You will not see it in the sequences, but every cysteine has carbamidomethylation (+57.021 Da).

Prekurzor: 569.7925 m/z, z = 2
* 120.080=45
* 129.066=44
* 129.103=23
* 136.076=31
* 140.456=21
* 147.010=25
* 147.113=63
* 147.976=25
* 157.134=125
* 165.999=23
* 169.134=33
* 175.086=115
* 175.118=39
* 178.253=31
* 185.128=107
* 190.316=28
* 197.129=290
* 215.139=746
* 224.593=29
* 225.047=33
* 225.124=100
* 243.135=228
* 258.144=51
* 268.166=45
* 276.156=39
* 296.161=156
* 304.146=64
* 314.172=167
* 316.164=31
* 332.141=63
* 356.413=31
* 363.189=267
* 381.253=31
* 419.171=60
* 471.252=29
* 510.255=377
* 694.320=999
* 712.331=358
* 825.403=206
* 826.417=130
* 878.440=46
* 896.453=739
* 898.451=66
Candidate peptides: {"EIALW[Oxidation]FSEK": "90%"}
Chemical formula: C54H79N11O16
Precursor mass error: -0.2 ppm
Bonds covered: 7 of 8
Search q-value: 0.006
Residues whose order the peaks leave open: E1-I2
Peak identities: 147.113 y1; 276.156 y2; 363.189 y3; 510.255 y4; 712.331 y5; 896.453 y7; 243.135 b2; 314.172 b3; 129.103 y1-18; 258.144 y2-18; 694.320 y5-18; 878.440 y7-18; 225.124 b2-18; 296.161 b3-18; 215.139 a2; 157.134 internal IA-28; 185.128 internal IA; 316.164 internal LW[Oxidation]; 120.080 imm(F)

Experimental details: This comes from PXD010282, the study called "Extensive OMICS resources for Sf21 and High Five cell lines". The study's record names Spodoptera frugiperda and Trichoplusia ni. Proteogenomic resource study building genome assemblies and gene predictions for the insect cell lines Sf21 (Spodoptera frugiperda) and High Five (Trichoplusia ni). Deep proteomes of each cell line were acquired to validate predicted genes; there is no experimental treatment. Recorded for this sample: strain: High Five; material: cells; extract: tryptic peptides, high pH reversed-phase prefractionated; method: MaxQuant Andromeda peak list, HCD FTMS. Enzyme: trypsin. The peak lists were processed by MaxQuant, which moves fragments of known charge to their 1+ m/z.